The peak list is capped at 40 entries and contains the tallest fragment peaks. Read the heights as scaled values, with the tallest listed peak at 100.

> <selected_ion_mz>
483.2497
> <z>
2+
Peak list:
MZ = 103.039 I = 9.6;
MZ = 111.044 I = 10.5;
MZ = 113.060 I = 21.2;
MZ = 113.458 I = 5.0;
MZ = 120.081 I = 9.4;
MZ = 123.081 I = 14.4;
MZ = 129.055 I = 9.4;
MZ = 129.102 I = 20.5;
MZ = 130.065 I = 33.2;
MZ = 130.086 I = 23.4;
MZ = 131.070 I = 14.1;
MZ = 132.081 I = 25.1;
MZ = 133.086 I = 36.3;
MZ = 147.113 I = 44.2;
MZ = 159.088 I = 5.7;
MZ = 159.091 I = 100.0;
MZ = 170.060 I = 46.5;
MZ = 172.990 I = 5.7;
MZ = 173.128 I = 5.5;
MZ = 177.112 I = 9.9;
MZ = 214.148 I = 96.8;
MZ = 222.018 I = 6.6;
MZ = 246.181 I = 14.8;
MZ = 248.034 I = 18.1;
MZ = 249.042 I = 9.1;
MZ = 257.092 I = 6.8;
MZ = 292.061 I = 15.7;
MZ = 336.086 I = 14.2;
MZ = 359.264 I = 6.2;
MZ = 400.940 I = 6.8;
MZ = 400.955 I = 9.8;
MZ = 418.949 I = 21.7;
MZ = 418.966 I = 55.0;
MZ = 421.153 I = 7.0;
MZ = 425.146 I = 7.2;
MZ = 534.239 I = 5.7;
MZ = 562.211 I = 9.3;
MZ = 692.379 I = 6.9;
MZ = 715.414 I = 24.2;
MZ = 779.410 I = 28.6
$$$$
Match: WSM[Oxidation]WLVK - 99%
Formula: C47H68N10O10S; Calculated monoisotopic mass: 964.4841 Da; Explained intensity: 34%; Protein: Slr0876 protein (slr0876, P73556); Protein's organism: Synechocystis sp.; Neutral mass: 964.485 Da
Assignments:
147.113 y1
246.181 y2
359.264 y3
692.379 y5
779.410 y6
421.153 b3
129.102 y1-H2O
130.086 y1-NH3
715.414 y6-CH4SO
534.239 internal-SM[Oxidation]WL
159.091 imm. W

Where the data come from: Taxon: Synechocystis sp. PCC 6803. Sample details: strain: PCC 6803 wild type; material: cells; genotype: wild type carrying rhamnose-inducible FLAG-tagged protein plasmid; medium: CD medium, high-density cultivation; time: 24 h after rhamnose induction; extract: anti-FLAG co-immunoprecipitation eluate. Digestion protease: trypsin. Note that the instrument was Q Exactive HF. Fragment peaks have been charge-reduced to 1+ wherever their charge could be determined.